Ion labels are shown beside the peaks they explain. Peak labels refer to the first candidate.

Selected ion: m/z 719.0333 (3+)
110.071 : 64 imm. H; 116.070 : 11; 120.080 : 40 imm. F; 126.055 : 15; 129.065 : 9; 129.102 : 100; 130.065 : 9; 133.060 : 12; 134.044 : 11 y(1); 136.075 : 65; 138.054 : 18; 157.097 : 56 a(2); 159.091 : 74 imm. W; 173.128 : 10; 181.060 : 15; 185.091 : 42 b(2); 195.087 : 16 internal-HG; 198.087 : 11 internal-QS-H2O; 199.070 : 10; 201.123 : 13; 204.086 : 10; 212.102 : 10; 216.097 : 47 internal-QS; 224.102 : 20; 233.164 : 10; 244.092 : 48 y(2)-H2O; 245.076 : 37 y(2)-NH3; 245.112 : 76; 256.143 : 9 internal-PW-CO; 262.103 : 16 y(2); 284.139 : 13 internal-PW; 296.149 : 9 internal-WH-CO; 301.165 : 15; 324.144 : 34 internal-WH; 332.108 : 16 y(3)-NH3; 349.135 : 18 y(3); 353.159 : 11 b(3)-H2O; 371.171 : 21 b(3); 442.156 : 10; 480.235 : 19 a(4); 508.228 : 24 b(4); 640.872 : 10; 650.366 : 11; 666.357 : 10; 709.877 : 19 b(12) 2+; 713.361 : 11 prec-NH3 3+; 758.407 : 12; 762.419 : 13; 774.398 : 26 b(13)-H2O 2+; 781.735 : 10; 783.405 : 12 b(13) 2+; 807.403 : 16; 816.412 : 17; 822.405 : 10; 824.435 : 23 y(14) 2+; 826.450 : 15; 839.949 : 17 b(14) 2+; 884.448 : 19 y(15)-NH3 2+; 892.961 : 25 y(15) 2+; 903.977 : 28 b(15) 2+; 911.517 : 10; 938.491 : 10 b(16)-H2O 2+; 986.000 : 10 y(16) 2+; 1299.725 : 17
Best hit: SPWHGFTIHRAKFIQSQD
How sure: 0.99
Close rivals: none found
PTMs: none; Molecular formula: C99H143N29O26; Precursor mass error: +1.0 ppm; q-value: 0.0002; Source protein: Macrophage colony-stimulating factor 1 receptor (CSF1R, P07333); Residues: 157-174

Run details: Origin (species): Homo sapiens. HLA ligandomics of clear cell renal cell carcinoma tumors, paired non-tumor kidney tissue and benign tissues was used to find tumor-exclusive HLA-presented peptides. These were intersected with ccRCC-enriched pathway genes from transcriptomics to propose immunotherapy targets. Experimental condition: material: tumor tissue; clinical group: clear cell renal cell carcinoma; extract: HLA class II peptides (Tü39 and L243 immunoprecipitation). No protease digestion was performed before the peptides were measured. MS/MS on LTQ Orbitrap, fragmentation by HCD.